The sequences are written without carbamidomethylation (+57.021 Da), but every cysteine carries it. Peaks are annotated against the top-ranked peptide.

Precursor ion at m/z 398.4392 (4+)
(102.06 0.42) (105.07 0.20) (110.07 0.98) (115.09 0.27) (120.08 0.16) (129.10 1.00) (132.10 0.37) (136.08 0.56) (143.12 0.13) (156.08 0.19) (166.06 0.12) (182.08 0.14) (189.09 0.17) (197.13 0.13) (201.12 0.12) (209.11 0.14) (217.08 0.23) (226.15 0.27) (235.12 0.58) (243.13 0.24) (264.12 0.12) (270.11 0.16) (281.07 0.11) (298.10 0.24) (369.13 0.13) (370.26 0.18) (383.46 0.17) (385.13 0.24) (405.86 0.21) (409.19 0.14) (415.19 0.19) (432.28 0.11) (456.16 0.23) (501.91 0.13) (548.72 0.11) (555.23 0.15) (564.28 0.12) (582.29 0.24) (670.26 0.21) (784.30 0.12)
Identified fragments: y1 at 132.10, y5 at 582.29, y13 3+ at 501.91, b3 at 385.13, b4 at 456.16, b5 at 555.23, b6 at 670.26, b7 at 784.30, b11 3+ at 415.19, y2-H2O at 243.13, y5-H2O at 564.28, internal CHA at 369.13, immonium E at 102.06, immonium H at 110.07
Best match: SCHAVDNPKPHSEL
Reliability: 0.99
Elemental formula: C66H103N21O23S; Calculated mass: 1589.7256 Da; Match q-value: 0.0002; Organism: Homo sapiens

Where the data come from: The sample was taken from Homo sapiens. Experimental condition: material: prefrontal cortex, sarkosyl-insoluble filament extract; clinical group: FTLD-TDP type C; extract: sarkosyl-insoluble, chymotrypsin digest; fraction: 1. Digestion: chymotrypsin. Spectra from Q Exactive Plus, fragmentation method HCD.